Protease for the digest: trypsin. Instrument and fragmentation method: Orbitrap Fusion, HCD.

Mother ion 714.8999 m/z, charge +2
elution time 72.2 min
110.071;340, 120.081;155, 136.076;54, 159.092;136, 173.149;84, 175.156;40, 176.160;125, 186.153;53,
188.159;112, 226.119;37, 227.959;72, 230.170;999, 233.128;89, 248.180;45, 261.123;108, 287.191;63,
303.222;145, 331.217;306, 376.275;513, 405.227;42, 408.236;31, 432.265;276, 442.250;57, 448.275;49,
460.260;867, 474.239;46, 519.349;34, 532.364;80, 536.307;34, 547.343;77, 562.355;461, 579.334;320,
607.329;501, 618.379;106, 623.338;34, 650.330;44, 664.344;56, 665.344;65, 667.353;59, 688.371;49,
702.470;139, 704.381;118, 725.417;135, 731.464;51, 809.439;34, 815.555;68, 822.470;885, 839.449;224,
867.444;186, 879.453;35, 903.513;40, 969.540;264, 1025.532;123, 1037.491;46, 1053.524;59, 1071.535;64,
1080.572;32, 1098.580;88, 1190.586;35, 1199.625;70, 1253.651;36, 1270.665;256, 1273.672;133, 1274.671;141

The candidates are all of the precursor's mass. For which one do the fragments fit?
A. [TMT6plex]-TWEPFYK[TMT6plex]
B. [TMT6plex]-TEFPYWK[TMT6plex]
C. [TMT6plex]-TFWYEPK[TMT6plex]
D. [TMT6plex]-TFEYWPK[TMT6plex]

Answer B: [TMT6plex]-TEFPYWK[TMT6plex].

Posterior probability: 0.99
Fragment assignments:
mz,ion
120.081,F immonium
136.076,Y immonium
159.092,W immonium
230.170,whole tag
233.128,int PY-CO
261.123,int PY
303.222,a1
331.217,b1
376.275,y1
432.265,a2
442.250,b2-H2O
460.260,b2
562.355,y2
579.334,a3
607.329,b3
704.381,b4
725.417,y3
822.470,y4
839.449,a5
867.444,b5
969.540,y5
1025.532,a6
1053.524,b6
1080.572,y6-H2O
1098.580,y6